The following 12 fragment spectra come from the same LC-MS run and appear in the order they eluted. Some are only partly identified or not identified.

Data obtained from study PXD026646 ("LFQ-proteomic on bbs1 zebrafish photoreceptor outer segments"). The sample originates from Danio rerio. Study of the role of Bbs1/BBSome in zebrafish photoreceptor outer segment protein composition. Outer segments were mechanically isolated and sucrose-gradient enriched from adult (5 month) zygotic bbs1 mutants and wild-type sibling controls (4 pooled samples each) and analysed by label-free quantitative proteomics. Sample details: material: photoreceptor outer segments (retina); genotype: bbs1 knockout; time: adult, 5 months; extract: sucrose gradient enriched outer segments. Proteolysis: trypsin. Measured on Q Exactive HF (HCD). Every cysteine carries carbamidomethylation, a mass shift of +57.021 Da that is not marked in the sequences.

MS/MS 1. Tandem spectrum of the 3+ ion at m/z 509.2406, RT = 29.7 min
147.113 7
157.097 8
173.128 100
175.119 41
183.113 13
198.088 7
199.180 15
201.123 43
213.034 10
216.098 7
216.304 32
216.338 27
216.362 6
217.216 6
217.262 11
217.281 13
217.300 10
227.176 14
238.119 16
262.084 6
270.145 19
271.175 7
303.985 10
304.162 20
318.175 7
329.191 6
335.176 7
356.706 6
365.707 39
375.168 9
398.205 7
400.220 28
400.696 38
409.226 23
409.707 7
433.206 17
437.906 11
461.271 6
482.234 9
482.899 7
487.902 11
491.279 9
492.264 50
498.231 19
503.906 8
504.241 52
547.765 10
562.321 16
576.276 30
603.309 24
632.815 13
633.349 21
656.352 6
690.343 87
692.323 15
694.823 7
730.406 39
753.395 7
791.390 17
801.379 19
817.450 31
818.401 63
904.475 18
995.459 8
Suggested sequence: M[Oxidation]NLGVGAYRDDNGK [fairly high, 85%]; else something unlisted [very low, 15%]
Monoisotopic mass: 1524.6991 Da
Precursor error: +0.6 ppm
Measured neutral mass: 1524.700 Da
Order not fixed by the main ion series: M1-N2, G6-D10, N12-G13
Fragment ions: 147.113 y1 +K; 318.175 y3 +NG; 433.206 y4 +D; 995.459 y9; 498.231 y9^2; 547.765 y10^2 +V; 576.276 y11^2 +G; 632.815 y12^2 +L; 262.084 b2 +M[Oxidation]N; 375.168 b3 +L; 198.088 b2-64

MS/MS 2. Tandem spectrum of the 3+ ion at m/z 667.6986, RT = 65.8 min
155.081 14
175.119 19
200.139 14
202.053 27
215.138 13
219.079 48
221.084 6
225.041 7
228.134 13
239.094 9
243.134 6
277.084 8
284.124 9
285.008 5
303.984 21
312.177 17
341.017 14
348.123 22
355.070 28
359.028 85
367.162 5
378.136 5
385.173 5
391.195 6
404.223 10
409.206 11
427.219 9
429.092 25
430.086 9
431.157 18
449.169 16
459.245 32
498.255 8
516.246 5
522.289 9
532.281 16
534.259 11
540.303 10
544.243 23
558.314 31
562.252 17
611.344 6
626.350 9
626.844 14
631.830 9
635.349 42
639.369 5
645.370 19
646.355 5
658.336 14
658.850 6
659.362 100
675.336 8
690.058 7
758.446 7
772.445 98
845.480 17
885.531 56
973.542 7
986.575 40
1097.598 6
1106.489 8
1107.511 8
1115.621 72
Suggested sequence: ELTTIVQNQQSLIQTQR as its M+1 isotope [fairly high, 90%]
Monoisotopic mass: 1999.0698 Da
Measured neutral mass: 2000.074 Da (M+1 peak)
Order not fixed by the main ion series: E1-L2, T3-I5, V6-Q9, T15-Q16
Fragment ions: 175.119 y1 +R; 404.223 y3 +TQ; 532.281 y4 +Q; 645.370 y5 +I; 758.446 y6 +L; 845.480 y7 +S; 973.542 y8 +Q; 243.134 b2 +EL; 558.314 b5 +TTI; 427.219 b4-18; 540.303 b5-18; 639.369 b6-18; 215.138 a2

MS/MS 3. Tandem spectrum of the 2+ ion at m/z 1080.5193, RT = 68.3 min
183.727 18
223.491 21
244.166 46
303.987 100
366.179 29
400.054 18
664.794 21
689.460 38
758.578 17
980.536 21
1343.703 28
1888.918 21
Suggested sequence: DLHESSFSLSGAQIDDNVPK as its M+1 isotope [low, 60%]; else something unlisted [low, 40%]
Measured neutral mass: 2159.024 Da (M+1 peak)
Fragment ions: 244.166 y2 +PK; 1343.703 y13; 366.179 b3 +DLH

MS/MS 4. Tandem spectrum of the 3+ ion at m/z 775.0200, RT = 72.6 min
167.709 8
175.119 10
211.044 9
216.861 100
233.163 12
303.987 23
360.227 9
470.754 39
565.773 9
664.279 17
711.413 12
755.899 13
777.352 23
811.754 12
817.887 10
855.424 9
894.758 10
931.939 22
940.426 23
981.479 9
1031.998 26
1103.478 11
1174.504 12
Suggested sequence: AREYQLNDSAAYYLNDMER as its M+1 isotope [fairly high, 90%]
Monoisotopic mass: 2321.0383 Da
Measured neutral mass: 2322.038 Da (M+1 peak)
Order not fixed by the main ion series: A1-A10, N15-E18
Fragment ions: 175.119 y1 +R; 664.279 y5; 777.352 y6 +L; 940.426 y7 +Y; 1103.478 y8 +Y; 1174.504 y9 +A; 565.773 b10-18^2

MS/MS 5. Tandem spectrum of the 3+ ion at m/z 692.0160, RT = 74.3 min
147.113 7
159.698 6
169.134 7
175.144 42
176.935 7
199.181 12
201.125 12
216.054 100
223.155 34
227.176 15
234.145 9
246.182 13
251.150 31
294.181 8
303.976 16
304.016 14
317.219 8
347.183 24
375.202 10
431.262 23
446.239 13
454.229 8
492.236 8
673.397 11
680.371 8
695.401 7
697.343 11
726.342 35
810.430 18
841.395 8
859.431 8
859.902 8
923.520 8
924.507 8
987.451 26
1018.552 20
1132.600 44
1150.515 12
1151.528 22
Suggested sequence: DLKPENLLYFNPHEESK as its M+1 isotope [high, 99%]
Monoisotopic mass: 2072.0215 Da
Measured neutral mass: 2073.026 Da (M+1 peak)
Order not fixed by the main ion series: D1-N6, F10-N11, P12-E15
Fragment ions: 147.113 y1 +K; 234.145 y2 +S; 726.342 y6; 987.451 y8 +FN; 1150.515 y9 +Y; 697.343 b6; 810.430 b7 +L; 923.520 b8 +L; 201.125 a2; 454.229 int PENL; 1151.528 y9 isotope

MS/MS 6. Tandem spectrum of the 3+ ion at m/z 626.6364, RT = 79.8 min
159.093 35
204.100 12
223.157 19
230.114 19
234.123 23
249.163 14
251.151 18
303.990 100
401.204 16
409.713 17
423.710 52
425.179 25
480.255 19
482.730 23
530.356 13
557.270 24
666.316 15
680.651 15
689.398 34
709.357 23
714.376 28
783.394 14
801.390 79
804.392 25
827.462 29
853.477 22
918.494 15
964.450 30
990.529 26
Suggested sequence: QEPSVAAMVYPFTGDHK as its M+1 isotope [low, 60%]; else something unlisted [low, 40%]
Measured neutral mass: 1876.887 Da (M+1 peak)
Fragment ions: 557.270 y5; 801.390 y7 +PF; 401.204 y7^2; 964.450 y8 +Y; 482.730 y8^2; 709.357 y13-18^2; 666.316 b7-17; 230.114 a2

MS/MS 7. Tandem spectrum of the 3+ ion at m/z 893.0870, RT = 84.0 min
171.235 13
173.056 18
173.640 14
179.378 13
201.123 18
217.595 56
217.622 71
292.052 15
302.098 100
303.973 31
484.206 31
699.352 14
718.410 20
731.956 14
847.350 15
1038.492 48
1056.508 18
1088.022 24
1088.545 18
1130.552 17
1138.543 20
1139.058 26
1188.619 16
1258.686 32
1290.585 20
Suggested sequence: DGEVTVTNDGATILSM[Oxidation]MDVDHQIAK as its M+1 isotope [medium, 70%]; else DGEVTVTNDGATILSMM[Oxidation]DVDHQIAK as its M+1 isotope [very low, 20%]
Measured neutral mass: 2676.239 Da (M+1 peak)
Fragment ions (top candidate): 1056.508 y9; 1290.585 y11 +SM[Oxidation]; 1038.492 y19^2; 1088.022 y20^2 +V; 1138.543 y21^2 +T; 173.056 b2 +DG; 302.098 b3 +E; 201.123 y2-17; 484.206 b5-18

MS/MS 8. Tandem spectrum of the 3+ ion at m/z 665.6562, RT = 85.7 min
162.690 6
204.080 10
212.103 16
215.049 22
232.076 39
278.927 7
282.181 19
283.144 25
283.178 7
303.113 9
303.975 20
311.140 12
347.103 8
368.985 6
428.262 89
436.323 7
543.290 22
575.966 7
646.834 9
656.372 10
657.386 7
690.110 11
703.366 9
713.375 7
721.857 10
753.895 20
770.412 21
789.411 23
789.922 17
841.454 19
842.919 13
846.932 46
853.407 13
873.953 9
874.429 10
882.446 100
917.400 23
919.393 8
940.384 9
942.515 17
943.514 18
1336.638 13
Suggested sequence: not identified
Measured neutral mass: 1993.947 Da

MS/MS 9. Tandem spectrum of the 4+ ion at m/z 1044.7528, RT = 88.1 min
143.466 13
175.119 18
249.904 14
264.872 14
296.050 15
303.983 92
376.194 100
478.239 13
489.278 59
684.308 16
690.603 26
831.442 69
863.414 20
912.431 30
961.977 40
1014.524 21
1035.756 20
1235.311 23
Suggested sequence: AADEVESGKLDDHFPLVVWQTGSGTQTNM[Oxidation]NVNEVISNR as its M+2 isotope [low, 60%]; else something unlisted [low, 40%]
Measured neutral mass: 4174.982 Da (M+2 peak)
Fragment ions: 175.119 y1 +R; 376.194 y3 +SN; 489.278 y4 +I; 831.442 y7 +NEV; 684.308 b13^2; 961.977 b18^2

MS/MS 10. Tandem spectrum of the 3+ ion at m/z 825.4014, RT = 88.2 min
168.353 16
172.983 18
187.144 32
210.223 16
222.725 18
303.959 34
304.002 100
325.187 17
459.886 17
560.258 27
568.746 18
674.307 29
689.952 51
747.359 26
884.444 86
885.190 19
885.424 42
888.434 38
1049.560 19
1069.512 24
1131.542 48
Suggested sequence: GPAVLAEDYLDIM[Oxidation]GQPINPQCR as its M+1 isotope [low, 60%]; else something unlisted [low, 40%]
Measured neutral mass: 2473.182 Da (M+1 peak)
Fragment ions: 560.258 y4; 674.307 y5 +N; 884.444 y7 +PI; 1069.512 y9 +GQ; 325.187 b4

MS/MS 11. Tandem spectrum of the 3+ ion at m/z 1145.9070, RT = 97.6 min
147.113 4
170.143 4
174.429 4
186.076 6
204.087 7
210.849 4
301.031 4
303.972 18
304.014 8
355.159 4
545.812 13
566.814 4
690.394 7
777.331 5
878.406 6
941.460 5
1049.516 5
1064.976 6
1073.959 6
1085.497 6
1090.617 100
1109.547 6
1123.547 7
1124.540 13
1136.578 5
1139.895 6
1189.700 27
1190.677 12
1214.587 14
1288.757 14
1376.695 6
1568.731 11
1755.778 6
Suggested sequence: SFATNAIHVGSEPEQWSSM[Oxidation]AVVPPISLSTTFK as its M+1 isotope [low, 60%]; else something unlisted [low, 40%]
Measured neutral mass: 3434.699 Da (M+1 peak)
Fragment ions: 147.113 y1 +K; 1090.617 y10; 545.812 y10^2; 1189.700 y11 +V; 1288.757 y12 +V; 1214.587 b12; 1568.731 b15 +PEQ; 1073.959 b20^2; 1064.976 b20-18^2; 1139.895 p-17^3; 355.159 int PEQ

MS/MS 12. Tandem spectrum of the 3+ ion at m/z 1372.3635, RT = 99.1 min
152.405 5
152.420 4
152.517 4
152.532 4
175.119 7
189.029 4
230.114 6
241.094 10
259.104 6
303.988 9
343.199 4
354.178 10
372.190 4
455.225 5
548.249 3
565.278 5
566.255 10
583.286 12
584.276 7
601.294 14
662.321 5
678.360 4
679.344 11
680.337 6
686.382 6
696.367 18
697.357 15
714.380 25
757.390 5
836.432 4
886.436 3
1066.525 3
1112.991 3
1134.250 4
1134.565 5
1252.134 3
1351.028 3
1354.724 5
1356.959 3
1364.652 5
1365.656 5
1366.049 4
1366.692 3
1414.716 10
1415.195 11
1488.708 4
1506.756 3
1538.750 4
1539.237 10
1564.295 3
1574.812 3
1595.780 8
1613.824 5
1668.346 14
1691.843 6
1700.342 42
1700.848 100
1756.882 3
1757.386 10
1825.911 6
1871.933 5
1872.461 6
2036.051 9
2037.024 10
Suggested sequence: NGSITQIPILTM[Oxidation]PN[Deamidated]DDITHPIPDLTGYITEGQVYVDR as its M+1 isotope [fairly high, 90%]
Monoisotopic mass: 4113.0252 Da
Measured neutral mass: 4114.069 Da (M+1 peak)
Order not fixed by the main ion series: N1-S3, T5-Q6, P8-I9, P13-H19, P20-I21, P22-D23, L24-I28, T29-E30, Q32-D36
Fragment ions: 175.119 y1 +R; 836.432 y7; 1066.525 y9 +TE; 1613.824 y14; 1825.911 y16 +PD; 2036.051 y18 +PI; 1415.195 y25^2; 1488.708 y26^2 +M[Oxidation]; 1539.237 y27^2 +T; 1595.780 y28^2 +L; 1700.848 y30^2 +PI; 1757.386 y31^2 +I; 1871.933 y33^2 +TQ; 259.104 b3 +NGS; 372.190 b4 +I; 601.294 b6 +TQ; 714.380 b7 +I; 1668.346 b31^2; 1691.843 y30-18^2; 241.094 b3-18; 354.178 b4-18; 455.225 b5-18; 583.286 b6-18; 584.276 b6-17; 696.367 b7-18; 697.357 b7-17; 230.114 int TQ; 343.199 int ITQ